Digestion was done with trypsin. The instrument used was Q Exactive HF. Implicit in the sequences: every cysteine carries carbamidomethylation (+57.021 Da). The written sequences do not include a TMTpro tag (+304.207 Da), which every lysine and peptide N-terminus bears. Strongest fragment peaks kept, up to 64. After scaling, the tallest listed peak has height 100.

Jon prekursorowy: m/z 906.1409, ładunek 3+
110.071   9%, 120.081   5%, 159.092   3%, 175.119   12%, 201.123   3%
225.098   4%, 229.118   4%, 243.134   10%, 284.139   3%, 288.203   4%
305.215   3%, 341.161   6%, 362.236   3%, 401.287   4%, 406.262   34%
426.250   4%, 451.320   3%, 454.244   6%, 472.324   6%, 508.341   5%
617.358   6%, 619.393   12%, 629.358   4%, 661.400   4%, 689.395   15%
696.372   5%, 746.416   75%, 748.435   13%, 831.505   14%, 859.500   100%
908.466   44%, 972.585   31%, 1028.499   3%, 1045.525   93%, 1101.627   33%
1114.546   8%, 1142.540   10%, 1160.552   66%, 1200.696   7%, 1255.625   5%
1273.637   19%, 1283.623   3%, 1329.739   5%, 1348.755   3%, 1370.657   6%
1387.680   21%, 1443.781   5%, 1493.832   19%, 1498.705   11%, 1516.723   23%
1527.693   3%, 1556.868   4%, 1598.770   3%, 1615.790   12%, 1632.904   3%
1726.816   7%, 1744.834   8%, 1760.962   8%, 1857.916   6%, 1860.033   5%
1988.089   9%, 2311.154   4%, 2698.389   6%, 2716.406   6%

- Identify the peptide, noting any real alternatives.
  TPWGIIEVENLN[+0.9840]HCEFALLR
Confidence: secure, 99%
Alternatives: none close

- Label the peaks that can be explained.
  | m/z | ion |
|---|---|
| 110.071 | immonium H |
| 120.081 | immonium F |
| 159.092 | immonium W |
| 175.119 | y1 |
| 201.123 | EV-CO internal |
| 229.118 | EV internal |
| 243.134 | IE internal |
| 284.139 | PW internal |
| 288.203 | y2 |
| 305.215 | intact tag |
| 341.161 | PWG internal |
| 401.287 | y3 |
| 406.262 | b1 |
| 454.244 | PWGI internal |
| 472.324 | y4 |
| 619.393 | y5 |
| 661.400 | a3 |
| 689.395 | b3 |
| 696.372 | PWGIIE internal |
| 746.416 | b4 |
| 748.435 | y6 |
| 831.505 | a5 |
| 859.500 | b5 |
| 908.466 | y7 |
| 972.585 | b6 |
| 1028.499 | y8-NH3 |
| 1045.525 | y8 |
| 1101.627 | b7 |
| 1114.546 | b16-NH3++ |
| 1142.540 | y9-H2O |
| 1160.552 | y9 |
| 1200.696 | b8 |
| 1255.625 | y10-H2O |
| 1273.637 | y10 |
| 1329.739 | b9 |
| 1370.657 | y11-NH3 |
| 1387.680 | y11 |
| 1443.781 | b10 |
| 1498.705 | y12-H2O |
| 1516.723 | y12 |
| 1556.868 | b11 |
| 1598.770 | y13-NH3 |
| 1615.790 | y13 |
| 1726.816 | y14-H2O |
| 1744.834 | y14 |
| 1857.916 | y15 |
| 2311.154 | y19 |
| 2716.406 | precursor |

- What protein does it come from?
  Neuronal-specific septin-3 (Septin3, Q9WU34), residues 282 to 301 (not unique: other genes encoding it, 1).